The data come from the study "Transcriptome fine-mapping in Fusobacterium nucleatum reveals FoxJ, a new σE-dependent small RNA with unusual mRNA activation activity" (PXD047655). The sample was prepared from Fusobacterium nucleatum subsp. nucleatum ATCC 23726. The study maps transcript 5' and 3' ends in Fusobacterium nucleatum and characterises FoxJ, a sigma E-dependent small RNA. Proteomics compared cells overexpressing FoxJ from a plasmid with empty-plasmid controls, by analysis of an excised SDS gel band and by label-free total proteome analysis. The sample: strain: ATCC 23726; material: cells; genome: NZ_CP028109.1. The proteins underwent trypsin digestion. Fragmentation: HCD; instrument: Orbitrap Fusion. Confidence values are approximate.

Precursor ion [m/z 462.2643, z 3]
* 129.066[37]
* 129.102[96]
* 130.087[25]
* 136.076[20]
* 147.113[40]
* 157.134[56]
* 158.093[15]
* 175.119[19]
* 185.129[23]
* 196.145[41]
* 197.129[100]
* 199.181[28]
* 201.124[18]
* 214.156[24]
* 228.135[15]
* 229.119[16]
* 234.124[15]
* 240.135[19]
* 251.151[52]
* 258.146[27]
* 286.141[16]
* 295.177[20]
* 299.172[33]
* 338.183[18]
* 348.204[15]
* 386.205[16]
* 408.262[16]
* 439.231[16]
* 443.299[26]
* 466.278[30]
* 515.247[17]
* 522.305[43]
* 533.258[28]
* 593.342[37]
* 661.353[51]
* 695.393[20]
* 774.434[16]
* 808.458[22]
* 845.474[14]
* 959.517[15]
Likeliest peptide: QIALNAIKEEQK
Reliability: 99%
Chemical formula: C60H105N17O20 | Calculated monoisotopic mass: 1383.7722 Da | Bond coverage: 6 of 11 | Order not fixed by the main ion series: Q1-L4, E9-Q11
Assigned peaks: 129.102 -> y1-H2O; 130.087 -> y1-NH3; 147.113 -> y1; 214.156 -> a2; 258.146 -> y2-NH3; 295.177 -> b3-H2O; 299.172 -> int ALN; 386.205 -> y3-H2O; 408.262 -> b4-H2O; 515.247 -> y4-H2O; 522.305 -> b5-H2O; 533.258 -> y4; 593.342 -> b6-H2O; 661.353 -> y5; 774.434 -> y6; 845.474 -> y7; 959.517 -> y8